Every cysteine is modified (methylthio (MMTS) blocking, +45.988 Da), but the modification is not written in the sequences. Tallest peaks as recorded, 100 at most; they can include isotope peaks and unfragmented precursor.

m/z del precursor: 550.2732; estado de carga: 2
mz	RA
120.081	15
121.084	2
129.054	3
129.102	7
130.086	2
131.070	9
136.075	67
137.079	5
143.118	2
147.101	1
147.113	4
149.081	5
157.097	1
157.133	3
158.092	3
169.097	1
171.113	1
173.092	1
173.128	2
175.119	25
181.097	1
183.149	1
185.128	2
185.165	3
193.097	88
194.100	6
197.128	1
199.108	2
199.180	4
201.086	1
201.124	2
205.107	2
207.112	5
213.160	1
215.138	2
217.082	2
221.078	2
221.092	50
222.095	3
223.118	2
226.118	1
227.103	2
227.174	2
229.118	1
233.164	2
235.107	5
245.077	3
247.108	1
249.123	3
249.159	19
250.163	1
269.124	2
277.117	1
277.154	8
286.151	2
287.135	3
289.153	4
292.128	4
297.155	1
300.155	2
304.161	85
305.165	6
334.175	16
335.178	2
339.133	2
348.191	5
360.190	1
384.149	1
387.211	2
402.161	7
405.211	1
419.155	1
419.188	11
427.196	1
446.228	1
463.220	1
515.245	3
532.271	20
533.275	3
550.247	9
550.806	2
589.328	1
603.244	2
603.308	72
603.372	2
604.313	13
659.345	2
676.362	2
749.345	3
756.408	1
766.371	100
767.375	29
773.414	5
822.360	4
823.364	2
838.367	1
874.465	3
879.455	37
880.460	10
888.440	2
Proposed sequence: GYLYAIDER - 99%
Mods: none | Calculated mass: 1098.5346 Da | Precursor error: -2.5 ppm | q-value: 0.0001 | Measured neutral mass: 1098.532 Da
Labelled peaks: 136.075 immonium Y, 137.079 immonium Y iso1, 157.133 int. AI-CO, 158.092 y1-NH3, 175.119 y1, 185.128 int. AI, 193.097 a2, 194.100 a2 iso1, 201.124 int. ID-CO, 207.112 int. YA-CO, 217.082 int. DE-CO, 221.092 b2, 222.095 b2 iso1, 229.118 int. ID, 235.107 int. YA, 245.077 int. DE, 249.159 int. YL-CO, 250.163 int. YL-CO iso1, 277.154 int. YL, 286.151 y2-H2O, 287.135 y2-NH3, 300.155 int. AID, 304.161 y2, 305.165 y2 iso1, 334.175 b3, 335.178 b3 iso1, 348.191 int. LYA, 402.161 y3-NH3, 419.188 y3, 463.220 int. YAID, 515.245 y4-NH3, 532.271 y4, 533.275 y4 iso1, 603.308 y5, 604.313 y5 iso1, 749.345 y6-NH3, 766.371 y6, 767.375 y6 iso1, 879.455 y7, 880.460 y7 iso1

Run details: Sample organism: Marchantia polymorpha. The sample was digested using trypsin. The fragmentation method was HCD, and the measurements were made on Orbitrap Exploris 480.